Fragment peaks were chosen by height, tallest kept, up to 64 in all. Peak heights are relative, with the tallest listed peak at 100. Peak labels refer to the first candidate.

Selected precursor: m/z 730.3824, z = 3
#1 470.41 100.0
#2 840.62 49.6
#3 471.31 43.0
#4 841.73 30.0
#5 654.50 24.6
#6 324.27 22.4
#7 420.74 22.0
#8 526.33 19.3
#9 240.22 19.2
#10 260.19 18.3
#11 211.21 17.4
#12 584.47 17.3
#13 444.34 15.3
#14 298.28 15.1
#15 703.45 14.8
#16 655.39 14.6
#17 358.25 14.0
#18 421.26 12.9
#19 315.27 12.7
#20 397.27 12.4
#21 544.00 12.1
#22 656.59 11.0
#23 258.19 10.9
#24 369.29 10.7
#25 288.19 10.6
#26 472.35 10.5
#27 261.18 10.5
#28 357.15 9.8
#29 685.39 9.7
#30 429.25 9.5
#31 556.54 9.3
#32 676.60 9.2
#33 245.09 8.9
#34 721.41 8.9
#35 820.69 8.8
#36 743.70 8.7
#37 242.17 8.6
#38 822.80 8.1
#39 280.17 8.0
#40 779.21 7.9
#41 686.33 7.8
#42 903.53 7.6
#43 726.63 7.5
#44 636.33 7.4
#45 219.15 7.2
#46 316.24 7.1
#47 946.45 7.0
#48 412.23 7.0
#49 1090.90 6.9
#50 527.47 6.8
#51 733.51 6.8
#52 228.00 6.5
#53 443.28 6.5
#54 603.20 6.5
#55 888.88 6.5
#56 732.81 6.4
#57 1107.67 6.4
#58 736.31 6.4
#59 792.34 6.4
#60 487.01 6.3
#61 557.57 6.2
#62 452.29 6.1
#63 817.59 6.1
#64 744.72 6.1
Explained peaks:
y3: 315.27
y4: 444.34
y7: 743.70
y8: 840.62
y13^2: 685.39
b3: 242.17
b8: 721.41
b9: 820.69
b12: 1107.67
y3-17: 298.28
y5-17: 526.33
y13-18^2: 676.60
b5-18: 412.23
b8-18: 703.45
b10-18: 903.53
y5-17 M+1: 527.47
y8 M+1: 841.73
Likeliest peptide: AAVSTGSFVTADELPSLVEKPA (confidence 90%)
Modified residues: none; Chemical formula: C97H157N23O34; Error: -0.4 ppm; Share of listed intensity explained: 28%; Cleavages seen: 8 of 21; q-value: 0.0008; Measured neutral mass: 2188.125 Da; Specificity: one end was not made by the enzyme; Residues the ladder does not order: A1-V3, S4-F8, T10-D12, E13-L14, S16-V18, K20-A22

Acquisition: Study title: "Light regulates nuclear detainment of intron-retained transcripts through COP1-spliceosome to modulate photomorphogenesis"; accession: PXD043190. Organism of origin: Arabidopsis thaliana. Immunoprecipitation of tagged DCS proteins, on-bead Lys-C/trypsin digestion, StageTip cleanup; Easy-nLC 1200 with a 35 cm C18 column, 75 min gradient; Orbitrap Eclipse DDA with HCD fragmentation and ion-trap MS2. Recorded for this sample: genotype: DCS4 overexpression (Flag tag); treatment: immunoprecipitation bait DCS4 (Flag tag). Enzyme: trypsin. How were the ions fragmented? By HCD. Fragment m/z values are accurate only to about 0.5.